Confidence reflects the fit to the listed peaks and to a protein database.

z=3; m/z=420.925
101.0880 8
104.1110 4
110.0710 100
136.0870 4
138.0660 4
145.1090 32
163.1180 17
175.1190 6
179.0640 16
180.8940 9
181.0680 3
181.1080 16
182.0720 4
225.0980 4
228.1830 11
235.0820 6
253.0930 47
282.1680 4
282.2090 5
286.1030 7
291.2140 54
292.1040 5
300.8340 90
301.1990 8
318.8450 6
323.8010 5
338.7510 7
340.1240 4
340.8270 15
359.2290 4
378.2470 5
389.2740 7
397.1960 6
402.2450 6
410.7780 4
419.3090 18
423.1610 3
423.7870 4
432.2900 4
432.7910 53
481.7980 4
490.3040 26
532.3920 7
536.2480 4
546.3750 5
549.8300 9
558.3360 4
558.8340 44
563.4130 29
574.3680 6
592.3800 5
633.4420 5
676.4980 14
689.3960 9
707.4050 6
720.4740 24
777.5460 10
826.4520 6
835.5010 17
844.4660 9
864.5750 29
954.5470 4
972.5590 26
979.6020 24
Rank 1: [+144.1021]-HDSTLK[+144.1021]K[+144.1021] [99%]
Modifications: an iTRAQ 4-plex tag on the N-terminus, an iTRAQ 4-plex tag on K6 and an iTRAQ 4-plex tag on K7
Share of listed intensity explained: 44%
Bonds covered: 6 of 6
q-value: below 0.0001
Protein match: Monocarboxylate transporter 2 (Slc16a7, O70451)
Species: Mus musculus
Residues the ladder does not order: none
Fragment ions: 110.0710 is immonium H, 291.2140 is y1, 432.7910 is y5^2+, 145.1090 is whole tag, 563.4130 is y2, 864.5750 is y5, 490.3040 is y6^2+, 979.6020 is y6, 676.4980 is y3, 777.5460 is y4, 389.2740 is y4^2+, 338.7510 is y3^2+, 574.3680 is int STLK[+144.1021], 397.1960 is b2, 282.2090 is y2^2+, 423.7870 is y5-H2O^2+, 282.1680 is b1

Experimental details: Sample origin: Mus musculus. Sample conditions: material: sperm; itraq mix: Cmtm4 knockout and wild type. Enzymatic digestion was performed using trypsin. Measured on Q Exactive.